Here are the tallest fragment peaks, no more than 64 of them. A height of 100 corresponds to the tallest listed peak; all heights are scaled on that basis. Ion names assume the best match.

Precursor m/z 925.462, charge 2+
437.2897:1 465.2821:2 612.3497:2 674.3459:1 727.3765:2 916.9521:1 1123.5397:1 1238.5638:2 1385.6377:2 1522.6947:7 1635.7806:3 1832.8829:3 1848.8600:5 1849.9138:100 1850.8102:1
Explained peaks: y6 at 674.3459, y10 at 1123.5397, y11 at 1238.5638, y12 at 1385.6377, y13 at 1522.6947, y14 at 1635.7806, b4 at 465.2821, b5 at 612.3497, b6 at 727.3765, a4 at 437.2897, prec-NH3++ at 916.9521, prec at 1849.9138
Ranking:
1. ITLHFDSTNFEGNVQK, probability 90%
Modified residues: none | Formula: C82H124N22O27 | Matched intensity: 93% | Cleavages seen: 6 of 15 | Order not fixed by the main ion series: I1-T2, S7-F10, E11-K16

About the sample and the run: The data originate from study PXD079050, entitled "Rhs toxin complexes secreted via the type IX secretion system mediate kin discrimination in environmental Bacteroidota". The origin of the sample is Chryseobacterium nematophagum. Sample conditions: material: culture supernatant (secreted proteins); time: overnight culture; extract: TCA precipitation. Cleavage enzyme: trypsin. Data were collected on timsTOF HT.